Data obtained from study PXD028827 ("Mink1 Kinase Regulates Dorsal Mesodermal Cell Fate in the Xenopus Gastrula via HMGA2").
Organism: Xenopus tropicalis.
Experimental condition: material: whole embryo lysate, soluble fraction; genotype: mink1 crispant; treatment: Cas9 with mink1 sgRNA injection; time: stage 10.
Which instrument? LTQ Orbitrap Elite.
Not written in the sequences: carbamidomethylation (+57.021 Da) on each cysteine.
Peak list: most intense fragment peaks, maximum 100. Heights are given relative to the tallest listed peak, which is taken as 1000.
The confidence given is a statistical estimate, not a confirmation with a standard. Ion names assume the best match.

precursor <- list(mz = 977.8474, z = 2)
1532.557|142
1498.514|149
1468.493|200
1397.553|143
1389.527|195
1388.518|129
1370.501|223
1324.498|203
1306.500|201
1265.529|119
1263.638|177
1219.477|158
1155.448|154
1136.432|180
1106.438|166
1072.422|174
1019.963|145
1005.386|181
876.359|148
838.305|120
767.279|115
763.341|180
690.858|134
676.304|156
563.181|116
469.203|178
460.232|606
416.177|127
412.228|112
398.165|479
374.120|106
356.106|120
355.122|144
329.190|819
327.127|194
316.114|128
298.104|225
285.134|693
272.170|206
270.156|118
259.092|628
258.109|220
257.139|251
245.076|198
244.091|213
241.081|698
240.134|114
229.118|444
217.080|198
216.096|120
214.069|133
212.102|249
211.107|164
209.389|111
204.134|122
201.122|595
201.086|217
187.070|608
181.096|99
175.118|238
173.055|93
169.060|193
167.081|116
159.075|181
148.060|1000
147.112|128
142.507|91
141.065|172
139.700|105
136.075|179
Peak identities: 141.065 b2-H2O, 159.075 b2, 175.118 y1, 212.102 b3-H2O, 216.096 int. GAS, 258.109 int. AEG, 272.170 y2, 329.190 y3, 398.165 b5-H2O, 416.177 b5, 460.232 y4, 469.203 b6-H2O, 676.304 y6, 1136.432 y10-H3PO4, 1370.501 y12-H3PO4
Likeliest peptide: ASAEGASM[Oxidation]M[Oxidation]EDS[Phospho]SEMGPR
Confidence: 0.60
Next best: ASAEGAS[Phospho]M[Oxidation]M[Oxidation]EDSSEMGPR 0.35